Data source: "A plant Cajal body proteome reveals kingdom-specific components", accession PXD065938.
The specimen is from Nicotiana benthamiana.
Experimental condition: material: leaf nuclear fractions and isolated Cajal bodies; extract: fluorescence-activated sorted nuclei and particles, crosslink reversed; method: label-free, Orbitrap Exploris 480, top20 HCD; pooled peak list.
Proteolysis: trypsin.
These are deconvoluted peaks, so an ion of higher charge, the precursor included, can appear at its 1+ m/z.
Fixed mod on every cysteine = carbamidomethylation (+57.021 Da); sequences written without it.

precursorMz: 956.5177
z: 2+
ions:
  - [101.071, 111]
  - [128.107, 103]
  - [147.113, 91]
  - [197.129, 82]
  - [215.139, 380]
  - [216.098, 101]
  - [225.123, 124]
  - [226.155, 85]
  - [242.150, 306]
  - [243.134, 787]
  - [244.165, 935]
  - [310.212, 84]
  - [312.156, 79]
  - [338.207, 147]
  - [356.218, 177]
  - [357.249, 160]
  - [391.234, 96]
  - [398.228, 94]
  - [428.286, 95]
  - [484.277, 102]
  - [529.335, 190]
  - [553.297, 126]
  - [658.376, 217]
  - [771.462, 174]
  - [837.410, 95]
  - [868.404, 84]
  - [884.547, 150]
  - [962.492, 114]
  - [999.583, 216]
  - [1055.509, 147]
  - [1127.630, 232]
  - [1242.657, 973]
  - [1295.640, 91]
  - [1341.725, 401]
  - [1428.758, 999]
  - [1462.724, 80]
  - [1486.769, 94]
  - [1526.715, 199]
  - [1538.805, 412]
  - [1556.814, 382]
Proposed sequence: ELIQSVDQDLLETALPK, probability 0.99
Formula: C84H142N20O30
Calculated monoisotopic mass: 1911.0201 Da
Error: +0.4 ppm
Cleavages seen: 14 of 16
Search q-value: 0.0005
Order not shown by the fragments: E1-L2, Q8-D9
Identified fragments: immonium Q at 101.071 | y1 at 147.113 | a2 at 215.139 | internal QS at 216.098 | b2-H2O at 225.123 | y2-H2O at 226.155 | internal IQ at 242.150 | b2 at 243.134 | y2 at 244.165 | b3-H2O at 338.207 | b3 at 356.218 | y3 at 357.249 | y4 at 428.286 | b4 at 484.277 | y5 at 529.335 | b5-H2O at 553.297 | y6 at 658.376 | y7 at 771.462 | y8 at 884.547 | y10 at 1127.630 | y11 at 1242.657 | y12 at 1341.725 | y13 at 1428.758 | y14-H2O at 1538.805 | y14 at 1556.814